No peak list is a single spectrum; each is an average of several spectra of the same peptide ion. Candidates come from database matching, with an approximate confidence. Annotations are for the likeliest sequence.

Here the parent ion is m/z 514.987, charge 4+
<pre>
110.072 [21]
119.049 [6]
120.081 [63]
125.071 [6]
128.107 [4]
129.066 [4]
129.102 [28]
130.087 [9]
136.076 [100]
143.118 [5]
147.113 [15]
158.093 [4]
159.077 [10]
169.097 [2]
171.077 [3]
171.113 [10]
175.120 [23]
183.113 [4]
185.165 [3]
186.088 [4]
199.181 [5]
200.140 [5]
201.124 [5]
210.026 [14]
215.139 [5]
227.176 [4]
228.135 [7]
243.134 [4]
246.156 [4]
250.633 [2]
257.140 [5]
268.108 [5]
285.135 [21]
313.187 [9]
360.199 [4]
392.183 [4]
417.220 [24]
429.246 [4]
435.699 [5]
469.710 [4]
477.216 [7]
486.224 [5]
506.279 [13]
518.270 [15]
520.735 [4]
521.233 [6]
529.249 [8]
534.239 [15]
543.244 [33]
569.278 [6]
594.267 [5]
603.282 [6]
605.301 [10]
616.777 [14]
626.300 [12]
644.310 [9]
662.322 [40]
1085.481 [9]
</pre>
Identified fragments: 110.072: H immonium | 120.081: F immonium | 136.076: Y immonium | 158.093: y1-NH3 | 159.077: TG internal | 175.120: y1 | 186.088: NA internal | 246.156: y2 | 250.633: y5-H2O(2+) | 257.140: a2 | 285.135: b2 | 360.199: y3 | 392.183: b6(2+) | 417.220: y4 | 435.699: b7(2+) | 477.216: b8-H2O(2+) | 486.224: b8(2+) | 518.270: y5 | 534.239: b9-H2O(2+) | 543.244: b9(2+) | 605.301: y6 | 616.777: b10(2+) | 644.310: y7-H2O | 662.322: y7 | 1085.481: b9
Candidate sequences:
  FHVFHDSTNFYGSTGNAR (high)
Bonds covered: 13 of 17 | From protein: Putative lipoprotein AcfD homolog (yghJ, P0CK95) | Protein positions: 469-486 | Protein's organism: Escherichia coli

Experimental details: Sample origin: Escherichia coli. The technique used to fragment the peptides was HCD.